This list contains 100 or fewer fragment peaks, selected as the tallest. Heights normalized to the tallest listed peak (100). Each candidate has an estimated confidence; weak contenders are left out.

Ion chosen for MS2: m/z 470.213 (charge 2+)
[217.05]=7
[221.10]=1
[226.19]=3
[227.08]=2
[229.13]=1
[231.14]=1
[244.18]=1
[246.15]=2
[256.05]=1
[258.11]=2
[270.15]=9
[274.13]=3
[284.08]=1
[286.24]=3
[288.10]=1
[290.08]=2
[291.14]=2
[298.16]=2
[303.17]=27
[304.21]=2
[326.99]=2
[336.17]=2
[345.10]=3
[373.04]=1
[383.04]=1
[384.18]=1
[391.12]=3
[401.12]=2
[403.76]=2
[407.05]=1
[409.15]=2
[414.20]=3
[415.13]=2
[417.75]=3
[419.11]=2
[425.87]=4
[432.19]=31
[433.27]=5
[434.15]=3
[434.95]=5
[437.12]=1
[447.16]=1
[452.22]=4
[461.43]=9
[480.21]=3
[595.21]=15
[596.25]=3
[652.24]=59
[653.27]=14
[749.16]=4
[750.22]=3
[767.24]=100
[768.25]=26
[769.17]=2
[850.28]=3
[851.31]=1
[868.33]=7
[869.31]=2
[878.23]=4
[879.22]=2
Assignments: 270.15 b3-18, 303.17 y3, 345.10 b4, 414.20 y4-18, 432.19 y4, 433.27 y4 isotope, 461.43 precursor-18(2+), 480.21 a5, 595.21 y5, 596.25 y5 isotope, 652.24 y6, 653.27 y6 isotope, 767.24 y7, 768.25 y7 isotope, 850.28 y8-18, 868.33 y8, 869.31 y8 isotope
Best match: ATDGYEGAR (99%)
PTMs: none | Formula: C38H58N12O16 | Source protein: Cysteine desulfurase SufS (sufS, O32164) | Taxon: Bacillus subtilis | Precursor neutral mass: 938.411 Da | Order taken from the database: G7-R9

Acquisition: Taxonomy: Bacillus subtilis subsp. subtilis NCIB 3610 = ATCC 6051 = DSM 10. Sample details: strain: NCIB 3610; material: pellicle biofilm cells; time: 32 h. Proteins were subjected to digestion with trypsin. Method used for fragmentation: HCD. MS2 resolution: low (0.5 m/z tolerance).